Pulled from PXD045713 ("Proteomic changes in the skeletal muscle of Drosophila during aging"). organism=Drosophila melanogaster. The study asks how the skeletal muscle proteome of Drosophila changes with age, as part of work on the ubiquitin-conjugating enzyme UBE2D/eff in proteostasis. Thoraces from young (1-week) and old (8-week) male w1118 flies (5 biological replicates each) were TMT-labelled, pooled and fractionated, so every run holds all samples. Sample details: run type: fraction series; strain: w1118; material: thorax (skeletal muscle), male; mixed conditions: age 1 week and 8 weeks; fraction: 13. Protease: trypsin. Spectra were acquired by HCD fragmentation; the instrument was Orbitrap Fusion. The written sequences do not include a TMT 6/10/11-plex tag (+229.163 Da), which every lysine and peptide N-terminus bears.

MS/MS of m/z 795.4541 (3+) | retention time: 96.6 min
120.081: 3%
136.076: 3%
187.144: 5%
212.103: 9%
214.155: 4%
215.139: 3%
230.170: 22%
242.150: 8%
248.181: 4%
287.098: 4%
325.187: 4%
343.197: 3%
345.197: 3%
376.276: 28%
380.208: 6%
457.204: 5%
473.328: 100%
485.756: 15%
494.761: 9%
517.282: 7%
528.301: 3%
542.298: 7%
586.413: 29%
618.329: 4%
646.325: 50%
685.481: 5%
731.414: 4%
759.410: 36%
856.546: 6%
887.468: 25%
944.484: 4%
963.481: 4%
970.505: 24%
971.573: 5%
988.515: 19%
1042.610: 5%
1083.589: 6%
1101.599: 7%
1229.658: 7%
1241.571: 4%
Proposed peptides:
1) DATEIQTIQIADGNVLPK (confidence 99%)
Chemical formula: C99[13C]8H180N24[15N]2O34; Precursor error: +1.7 ppm; Matched intensity: 85%; Cleavages seen: 15 of 17; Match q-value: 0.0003; Order not fixed by the main ion series: A2-T3, G13-N14
Assignments:
187.144	int TI-CO
214.155	int IQ-CO
215.139	int TI
230.170	cleaved tag
242.150	int IQ
287.098	int DGN
325.187	int IQT-H2O
343.197	int IQT
345.197	b1
376.276	y1
473.328	y2
517.282	b3
586.413	y3
618.329	a4
646.325	b4
685.481	y4
731.414	a5
759.410	b5
856.546	y6
887.468	b6
970.505	b7-H2O
971.573	y7
988.515	b7
1042.610	y8
1083.589	b8-H2O
1101.599	b8
1229.658	b9